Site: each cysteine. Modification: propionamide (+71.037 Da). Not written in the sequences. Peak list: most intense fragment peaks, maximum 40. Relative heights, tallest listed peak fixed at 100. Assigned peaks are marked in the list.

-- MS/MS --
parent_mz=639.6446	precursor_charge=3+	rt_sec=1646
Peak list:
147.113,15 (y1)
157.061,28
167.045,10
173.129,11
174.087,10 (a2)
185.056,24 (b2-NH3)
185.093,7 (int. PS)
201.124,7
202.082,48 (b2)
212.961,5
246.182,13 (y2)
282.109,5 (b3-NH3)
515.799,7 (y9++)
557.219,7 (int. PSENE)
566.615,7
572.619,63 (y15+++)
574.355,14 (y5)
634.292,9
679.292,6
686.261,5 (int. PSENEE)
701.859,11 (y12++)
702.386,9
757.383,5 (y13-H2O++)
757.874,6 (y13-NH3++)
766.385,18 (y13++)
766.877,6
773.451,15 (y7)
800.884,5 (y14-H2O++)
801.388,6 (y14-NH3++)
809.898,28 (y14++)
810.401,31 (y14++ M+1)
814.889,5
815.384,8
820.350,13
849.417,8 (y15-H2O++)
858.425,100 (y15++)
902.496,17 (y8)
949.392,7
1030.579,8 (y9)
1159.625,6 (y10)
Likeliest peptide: SNPSENEEKEAQSQLVK 0.99
Molecular formula: C78H129N23O33
Mass error: -0.2 ppm
Share of listed intensity explained: 79%
Backbone bonds with an ion: 11 of 16
Order taken from the database: S1-N2, N6-E7, A11-Q12, S13-L15

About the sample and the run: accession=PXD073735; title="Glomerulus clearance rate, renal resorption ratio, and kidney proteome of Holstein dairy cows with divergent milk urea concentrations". The sample originates from Bos taurus. The sample: strain: German Holstein; material: kidney cortex and medulla; medium: total mixed ration, 15% crude protein. Digestion of the proteins employed trypsin. Instrument of acquisition: Q Exactive HF.